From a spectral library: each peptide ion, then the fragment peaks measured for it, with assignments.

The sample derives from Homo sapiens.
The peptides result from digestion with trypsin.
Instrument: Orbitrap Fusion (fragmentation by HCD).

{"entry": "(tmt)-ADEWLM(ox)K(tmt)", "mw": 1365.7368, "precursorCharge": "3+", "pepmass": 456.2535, "masses": [102.055,110.071,120.081,132.081,136.075,157.125,158.092,159.092,169.134,170.060,173.459,175.119,180.102,187.087,187.144,193.142,199.108,215.139,216.144,227.103,230.160,230.170,248.181,262.160,272.176,273.212,286.702,301.207,318.234,318.701,330.270,334.174,340.718,343.179,343.254,345.198,348.176,348.680,352.184,357.177,365.239,366.182,375.273,376.276,386.261,388.299,398.231,399.721,402.219,415.229,416.234,431.282,432.290,434.919,458.281,458.312,459.313,469.254,470.258,487.309,489.359,501.288,505.297,508.291,516.282,517.282,522.308,523.311,525.311,539.813,544.274,545.277,550.240,562.303,572.397,598.300,599.301,602.298,604.348,604.849,605.353,614.299,616.315,636.396,663.324,679.331,685.351,686.398,687.388,695.351,696.355,702.358,703.362,713.348,715.383,729.398,730.337,731.357,816.447,844.441], "heights": [18,35,32,17,11,11,13,461,11,26,53,54,44,67,117,34,13,13,21,13,130,168,35,33,11,28,50,36,11,36,10,16,73,70,18,20,10,33,77,16,31,26,21,482,29,25,15,32,12,15,312,20,82,20,54,26,826,27,33,31,13,11,16,17,11,217,22,578,24,36,34,1000,16,24,191,19,48,64,12,17,31,42,125,117,11,12,22,32,70,37,113,12,289,20,74,58,16,610,26,66], "ion": ["imm(E)","","","","","","","imm(W)","","","","","","","","","","","","","y2-CH4SO(2+)","tag ion","","y2(2+)","","a1","y3-CH4SO(2+)","b1","","y3(2+)","","","","","","","","","","","","","","y1","","","","","","","b2","","","parent-CH4SO(3+)","","","y2-CH4SO","","","","","","y2-H2O","","","a3","","y2","","","","b3","","","y3-CH4SO","","","","","","","","","y3","","","","","","","","","a4","b4-H2O","","","","b4","a5","b5"]}
Confidence in the match: almost certain